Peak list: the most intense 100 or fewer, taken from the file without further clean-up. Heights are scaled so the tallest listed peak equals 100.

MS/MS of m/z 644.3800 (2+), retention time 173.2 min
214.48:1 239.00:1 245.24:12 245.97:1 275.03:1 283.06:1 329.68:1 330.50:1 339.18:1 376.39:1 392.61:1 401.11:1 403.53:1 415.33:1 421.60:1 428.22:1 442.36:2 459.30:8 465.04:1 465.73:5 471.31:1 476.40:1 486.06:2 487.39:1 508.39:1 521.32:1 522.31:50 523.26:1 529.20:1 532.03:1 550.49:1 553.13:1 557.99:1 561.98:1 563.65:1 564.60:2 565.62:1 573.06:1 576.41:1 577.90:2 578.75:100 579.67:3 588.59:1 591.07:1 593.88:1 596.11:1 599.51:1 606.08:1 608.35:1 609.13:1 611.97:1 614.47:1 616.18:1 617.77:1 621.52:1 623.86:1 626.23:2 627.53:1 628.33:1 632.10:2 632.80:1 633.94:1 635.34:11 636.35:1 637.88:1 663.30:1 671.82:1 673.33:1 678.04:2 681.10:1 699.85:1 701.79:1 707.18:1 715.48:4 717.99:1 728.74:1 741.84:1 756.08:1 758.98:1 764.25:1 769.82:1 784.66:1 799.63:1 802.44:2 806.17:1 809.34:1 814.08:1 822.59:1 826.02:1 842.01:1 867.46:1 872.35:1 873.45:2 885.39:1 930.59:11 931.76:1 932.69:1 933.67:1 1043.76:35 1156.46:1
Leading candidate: (tmt)-ADIWSAGIIL, probability 99%
Mass error: +1.3 ppm
Share of listed intensity explained: 25%
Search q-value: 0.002
Cleavage: one end was not made by the enzyme
Residues whose order the peaks leave open: A1-W4, S5-A6
Fragment ions:
1043.76 → b8
245.24 → y2
930.59 → b7
635.34 → parent-H2O^2
715.48 → b4
873.45 → b6
931.76 → b7 iso1

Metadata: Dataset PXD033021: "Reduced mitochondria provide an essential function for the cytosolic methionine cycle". The origin of the sample is Paratrimastix pyriformis. The sample: material: cells; tmt channels: differential centrifugation subcellular fractions (LOPIT). Protease for the digest: trypsin. Instrument: Orbitrap Fusion; fragmentation: CID. Fragments were measured at unit resolution, so match them within 0.5 m/z.